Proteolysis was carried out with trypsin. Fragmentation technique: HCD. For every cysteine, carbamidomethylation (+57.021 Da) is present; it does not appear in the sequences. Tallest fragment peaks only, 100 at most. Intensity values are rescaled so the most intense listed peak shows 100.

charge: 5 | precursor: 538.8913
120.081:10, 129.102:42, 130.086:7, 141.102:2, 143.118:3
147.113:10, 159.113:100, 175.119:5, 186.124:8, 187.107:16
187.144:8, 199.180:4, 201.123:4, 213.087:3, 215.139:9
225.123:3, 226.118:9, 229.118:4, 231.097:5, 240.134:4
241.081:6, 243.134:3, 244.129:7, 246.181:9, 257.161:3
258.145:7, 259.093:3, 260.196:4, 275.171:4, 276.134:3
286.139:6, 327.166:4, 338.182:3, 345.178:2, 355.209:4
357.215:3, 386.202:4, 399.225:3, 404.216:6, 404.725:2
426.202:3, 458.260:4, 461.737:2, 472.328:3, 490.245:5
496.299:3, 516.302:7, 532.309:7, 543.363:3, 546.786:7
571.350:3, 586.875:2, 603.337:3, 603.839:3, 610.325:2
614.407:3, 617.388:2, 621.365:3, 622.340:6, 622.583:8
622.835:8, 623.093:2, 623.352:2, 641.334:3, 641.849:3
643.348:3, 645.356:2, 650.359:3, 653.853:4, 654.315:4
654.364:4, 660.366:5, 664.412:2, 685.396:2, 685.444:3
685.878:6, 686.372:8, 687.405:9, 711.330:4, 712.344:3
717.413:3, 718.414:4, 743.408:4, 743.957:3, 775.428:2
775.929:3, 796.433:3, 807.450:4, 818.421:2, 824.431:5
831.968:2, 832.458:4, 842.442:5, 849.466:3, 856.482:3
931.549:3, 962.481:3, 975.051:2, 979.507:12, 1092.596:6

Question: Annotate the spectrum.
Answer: 147.113 [y1+ +K] | 275.171 [y2+ +Q] | 404.216 [y3+ +E] | 532.309 [y4+ +K] | 660.366 [y5+ +Q] | 807.450 [y6+ +F] | 461.737 [y7++ +D] | 490.245 [y8++ +G] | 327.166 [y8+++] | 546.786 [y9++ +I] | 603.337 [y10++ +I] | 653.853 [y11++ +T] | 775.428 [y13++ +DK] | 831.968 [y14++ +I] | 187.107 [b2+ +SV] | 743.408 [b7+] | 856.482 [b16++] | 129.102 [y1-H2O+] | 130.086 [y1-NH3+] | 257.161 [y2-H2O+] | 258.145 [y2-NH3+] | 386.202 [y3-H2O+] | 643.348 [y5-NH3+] | 159.113 [a2+] | 286.139 [int. IDG] | 345.178 [int. DKT] | 357.215 [int. KID] | 399.225 [int. IDGI] | 458.260 [int. IDKT] | 120.081 [imm(F)] | 603.839 [y10++ iso1] | 775.929 [y13++ iso1]

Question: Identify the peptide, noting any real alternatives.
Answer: SVEEGKIDGIIDKTIIGDFQKEQK
Estimated confidence: very high

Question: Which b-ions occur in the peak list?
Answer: b2, b7 and b16.

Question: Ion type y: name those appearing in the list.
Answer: y1, y2, y3, y4, y5, y6, y7, y8, y9, y10, y11, y13 and y14.

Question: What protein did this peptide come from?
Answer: Synapse-associated protein 1 (SYAP1, Q96A49), residues 86 to 109.

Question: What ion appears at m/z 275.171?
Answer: The peak at m/z 275.171 is the ion y2+, which here means the last 2 residues (QK), charge 1+.